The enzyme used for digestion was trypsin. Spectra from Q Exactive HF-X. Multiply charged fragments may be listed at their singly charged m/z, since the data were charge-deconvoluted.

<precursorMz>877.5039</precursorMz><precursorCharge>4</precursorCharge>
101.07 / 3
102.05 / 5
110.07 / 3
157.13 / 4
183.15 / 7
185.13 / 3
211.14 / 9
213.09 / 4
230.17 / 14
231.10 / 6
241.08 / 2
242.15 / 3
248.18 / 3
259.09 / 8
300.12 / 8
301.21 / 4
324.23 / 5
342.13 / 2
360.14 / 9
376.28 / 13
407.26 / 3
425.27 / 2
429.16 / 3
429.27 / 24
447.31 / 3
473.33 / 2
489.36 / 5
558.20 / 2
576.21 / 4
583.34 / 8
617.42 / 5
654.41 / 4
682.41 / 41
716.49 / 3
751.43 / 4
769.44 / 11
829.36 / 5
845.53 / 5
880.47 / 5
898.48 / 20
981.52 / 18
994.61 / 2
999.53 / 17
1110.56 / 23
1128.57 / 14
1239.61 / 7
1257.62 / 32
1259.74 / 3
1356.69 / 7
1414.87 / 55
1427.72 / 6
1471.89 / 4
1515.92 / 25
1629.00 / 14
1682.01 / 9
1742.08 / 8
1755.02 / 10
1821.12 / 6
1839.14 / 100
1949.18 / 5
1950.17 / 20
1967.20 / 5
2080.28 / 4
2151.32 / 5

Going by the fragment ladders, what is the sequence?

Charge 4+ and m/z 877.5039 put the neutral mass of the precursor at 3505.986 Da.

y-ion series, C-terminus onward, starting at 19.018 (water plus a proton):
y1 376.28: +357.26 = K(+229.16)
y2 489.36: +113.08 = L/I
y3 617.42: +128.06 = Q
y4 716.49: +99.07 = V
y5 845.53: +129.04 = E
y 1414.87: +569.34 = an open gap
y 1515.92: +101.05 = T
y 1629.00: +113.08 = L/I
y 1742.08: +113.08 = L/I
y 1839.14: +97.06 = P
y 1967.20: +128.06 = Q
y 2080.28: +113.08 = L/I
y 2151.32: +71.04 = A
Gap between the last y ion and the whole peptide (MH+): 1355.67 = an open gap

b ions in order from the N-terminus, measured from a proton (1.007):
b1 301.21: +300.20 = A with the terminal +229.16
b2 429.27: +128.06 = Q
b4 583.34: +154.07 = perhaps G + P (order unknown)
b5 682.41: +99.07 = V
b6 769.44: +87.03 = S
b7 898.48: +129.04 = E
b8 999.53: +101.05 = T
b9 1128.57: +129.04 = E
b10 1257.62: +129.05 = E
b11 1356.69: +99.07 = V
b12 1427.72: +71.03 = A

Together the steps give (tmt)-AQ<154.07>VSETEEVALQPLLT<569.34>EVQLK(tmt), with each open stretch written as its mass. Leu and Ile weigh the same, so both are written L.

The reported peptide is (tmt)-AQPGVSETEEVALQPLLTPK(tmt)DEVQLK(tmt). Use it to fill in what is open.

- PG: calculated 154.074, observed 154.07
- PK(tmt)D: calculated 569.338, observed 569.34
Calculated mass 3505.985 Da; observed 3505.986 Da.

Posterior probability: 99%
Explained peaks:
* 101.07 = imm Q
* 102.05 = imm E
* 157.13 = internal AL-CO
* 183.15 = internal PL-CO
* 185.13 = internal AL
* 211.14 = internal PL
* 213.09 = internal ET-H2O
* 230.17 = intact tag
* 231.10 = internal ET
* 241.08 = internal EE-H2O
* 242.15 = internal LQ
* 259.09 = internal EE
* 301.21 = b1
* 324.23 = internal PLL
* 342.13 = internal ETE-H2O
* 360.14 = internal ETE
* 376.28 = y1
* 425.27 = internal PLLT
* 429.27 = b2
* 489.36 = y2
* 583.34 = b4
* 617.42 = y3
* 654.41 = a5
* 682.41 = b5
* 716.49 = y4
* 751.43 = b6-H2O
* 769.44 = b6
* 845.53 = y5
* 880.47 = b7-H2O
* 898.48 = b7
* 981.52 = b8-H2O
* 999.53 = b8
* 1110.56 = b9-H2O
* 1128.57 = b9
* 1239.61 = b10-H2O
* 1257.62 = b10
* 1356.69 = b11
* 1414.87 = y8
* 1427.72 = b12
* 1515.92 = y9
* 1629.00 = y10
* 1742.08 = y11
* 1821.12 = y12-H2O
* 1839.14 = y12
* 1949.18 = y13-H2O
* 1950.17 = y13-NH3
* 1967.20 = y13
* 2080.28 = y14
* 2151.32 = y15